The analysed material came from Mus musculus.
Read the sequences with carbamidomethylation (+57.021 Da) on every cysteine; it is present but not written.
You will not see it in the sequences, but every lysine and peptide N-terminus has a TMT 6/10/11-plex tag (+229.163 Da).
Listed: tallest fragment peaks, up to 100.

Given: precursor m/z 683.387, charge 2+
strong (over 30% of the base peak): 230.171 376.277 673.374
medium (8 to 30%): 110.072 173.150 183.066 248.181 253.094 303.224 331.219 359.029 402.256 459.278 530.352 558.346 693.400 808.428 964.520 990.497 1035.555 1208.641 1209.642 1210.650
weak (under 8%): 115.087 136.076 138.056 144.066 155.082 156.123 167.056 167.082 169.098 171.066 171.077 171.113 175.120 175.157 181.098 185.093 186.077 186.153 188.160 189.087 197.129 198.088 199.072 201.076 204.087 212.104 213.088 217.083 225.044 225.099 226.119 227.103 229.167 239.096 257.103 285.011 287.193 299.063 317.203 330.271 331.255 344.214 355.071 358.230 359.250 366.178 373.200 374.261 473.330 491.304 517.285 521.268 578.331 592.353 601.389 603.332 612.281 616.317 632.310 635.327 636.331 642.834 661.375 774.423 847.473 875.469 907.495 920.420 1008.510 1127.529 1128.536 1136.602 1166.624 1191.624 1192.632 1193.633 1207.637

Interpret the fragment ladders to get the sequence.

Precursor m/z 683.387 at 2+ works out to 1364.759 Da neutral mass.

The y-ion series, read from the C-terminus, with a start of 19.018 (water plus a proton):
y1 376.277: +357.259 = K(+229.16)
y2 491.304: +115.027 = D
y3 592.353: +101.049 = T
y4 693.400: +101.047 = T
y5 808.428: +115.028 = possibly D
y6 907.495: +99.067 = V
y7 964.520: +57.025 = G
y8 1035.555: +71.035 = A
MH+ - last y ion: 330.21 = T with the terminal +229.16

b ladder (N-terminus first), start = proton (1.007):
b1 331.219: +330.212 = T with the terminal +229.16
b2 402.256: +71.037 = A
b3 459.278: +57.022 = G
b4 558.346: +99.068 = V
b5 673.374: +115.028 = possibly D
b6 774.423: +101.049 = T
b7 875.469: +101.046 = T
b8 990.497: +115.028 = D
Last b ion to whole peptide (MH+, less water): 357.26 = K(+229.16)

Together the steps give TAGV[115.028]TTDK, with each open stretch written as its mass.

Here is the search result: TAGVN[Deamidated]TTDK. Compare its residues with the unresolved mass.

115.028: N[Deamidated], 115.027 by calculation
Calculated mass 1364.755 Da; observed 1364.759 Da.

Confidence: 99%
Peaks accounted for:
230.171  intact tag
303.224  a1
331.219  b1
359.250  y1-NH3
374.261  a2
376.277  y1
402.256  b2
459.278  b3
491.304  y2
530.352  a4
558.346  b4
592.353  y3
673.374  b5
693.400  y4
774.423  b6
808.428  y5
847.473  a7
875.469  b7
907.495  y6
964.520  y7
990.497  b8
1035.555  y8